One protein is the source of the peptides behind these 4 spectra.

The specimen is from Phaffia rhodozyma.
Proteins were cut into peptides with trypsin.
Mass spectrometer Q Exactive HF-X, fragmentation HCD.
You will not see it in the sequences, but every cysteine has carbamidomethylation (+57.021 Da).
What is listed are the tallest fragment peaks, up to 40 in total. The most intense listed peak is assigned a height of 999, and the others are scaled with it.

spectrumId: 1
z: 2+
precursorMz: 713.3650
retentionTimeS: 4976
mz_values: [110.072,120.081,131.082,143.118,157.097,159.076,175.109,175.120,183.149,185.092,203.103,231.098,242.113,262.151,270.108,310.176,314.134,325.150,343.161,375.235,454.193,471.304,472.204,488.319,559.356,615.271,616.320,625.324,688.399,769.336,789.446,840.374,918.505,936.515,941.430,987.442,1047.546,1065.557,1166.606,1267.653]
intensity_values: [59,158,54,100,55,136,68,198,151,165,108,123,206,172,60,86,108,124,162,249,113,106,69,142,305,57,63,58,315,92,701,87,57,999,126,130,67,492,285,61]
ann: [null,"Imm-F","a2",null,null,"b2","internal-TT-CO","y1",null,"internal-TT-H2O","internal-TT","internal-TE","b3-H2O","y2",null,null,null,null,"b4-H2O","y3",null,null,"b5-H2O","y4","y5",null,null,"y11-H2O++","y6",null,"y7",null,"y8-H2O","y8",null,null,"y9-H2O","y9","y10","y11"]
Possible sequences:
#1 ASTTEFTEAILSR [high]
Probably co-isolated: GICFHPTQPIFASAADDYK, 3+, precursor 713.34. Ions: y2 310.176, b5 615.271, y7 769.336, y8 840.374, b8 941.430, y9 987.442

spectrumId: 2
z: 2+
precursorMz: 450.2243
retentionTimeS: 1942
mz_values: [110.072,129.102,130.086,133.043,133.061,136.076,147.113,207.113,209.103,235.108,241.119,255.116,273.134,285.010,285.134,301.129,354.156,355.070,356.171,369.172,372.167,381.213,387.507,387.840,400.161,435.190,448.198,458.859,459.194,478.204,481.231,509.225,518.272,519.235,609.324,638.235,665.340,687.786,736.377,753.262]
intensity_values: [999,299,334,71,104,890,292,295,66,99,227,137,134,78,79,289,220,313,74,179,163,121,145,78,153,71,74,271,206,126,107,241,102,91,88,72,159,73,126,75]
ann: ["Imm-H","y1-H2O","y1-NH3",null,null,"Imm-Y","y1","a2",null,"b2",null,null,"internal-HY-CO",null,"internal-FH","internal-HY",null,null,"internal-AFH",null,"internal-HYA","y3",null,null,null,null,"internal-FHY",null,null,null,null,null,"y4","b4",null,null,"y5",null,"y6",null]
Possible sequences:
#1 YAFHYAK [high]

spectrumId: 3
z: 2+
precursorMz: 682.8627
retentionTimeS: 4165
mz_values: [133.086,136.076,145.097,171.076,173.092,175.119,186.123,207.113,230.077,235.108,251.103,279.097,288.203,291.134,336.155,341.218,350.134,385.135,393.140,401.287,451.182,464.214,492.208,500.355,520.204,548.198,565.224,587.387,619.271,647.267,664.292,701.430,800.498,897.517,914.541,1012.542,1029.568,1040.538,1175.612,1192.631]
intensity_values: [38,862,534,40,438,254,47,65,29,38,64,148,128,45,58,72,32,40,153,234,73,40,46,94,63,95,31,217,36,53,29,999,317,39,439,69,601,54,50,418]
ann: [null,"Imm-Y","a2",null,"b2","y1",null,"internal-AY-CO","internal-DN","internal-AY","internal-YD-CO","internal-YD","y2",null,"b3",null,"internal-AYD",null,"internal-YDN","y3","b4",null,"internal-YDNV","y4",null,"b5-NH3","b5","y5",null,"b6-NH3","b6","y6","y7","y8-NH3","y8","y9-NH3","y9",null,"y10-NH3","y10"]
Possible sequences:
#1 TAYDNVNSVLIR [high]

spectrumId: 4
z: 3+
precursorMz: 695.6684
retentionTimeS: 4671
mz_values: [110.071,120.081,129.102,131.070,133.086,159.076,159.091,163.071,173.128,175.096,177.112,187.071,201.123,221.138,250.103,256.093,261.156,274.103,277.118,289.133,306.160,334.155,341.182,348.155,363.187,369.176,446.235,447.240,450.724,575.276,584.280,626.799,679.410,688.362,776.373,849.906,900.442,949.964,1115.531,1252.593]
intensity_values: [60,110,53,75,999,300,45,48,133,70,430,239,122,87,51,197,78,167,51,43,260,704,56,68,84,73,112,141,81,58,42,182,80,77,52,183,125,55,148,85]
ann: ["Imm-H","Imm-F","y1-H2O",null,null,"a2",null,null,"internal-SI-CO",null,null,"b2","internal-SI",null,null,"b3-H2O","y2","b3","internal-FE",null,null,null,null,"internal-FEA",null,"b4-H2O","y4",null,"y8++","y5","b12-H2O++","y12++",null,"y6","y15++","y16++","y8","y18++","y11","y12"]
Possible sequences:
#1 DASIFEAVHGSAPDIEGQNK [high]

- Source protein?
  Isocitrate dehydrogenase [NAD] subunit 2, mitochondrial (IDH, A0A0F7SJG1).

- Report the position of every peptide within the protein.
  TAYDNVNSVLIR (150-161), YAFHYAK (197-203), DASIFEAVHGSAPDIEGQNK (298-317), ASTTEFTEAILSR (365-377).

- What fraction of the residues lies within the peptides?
  Covered: 52 of 379 residues = 14%.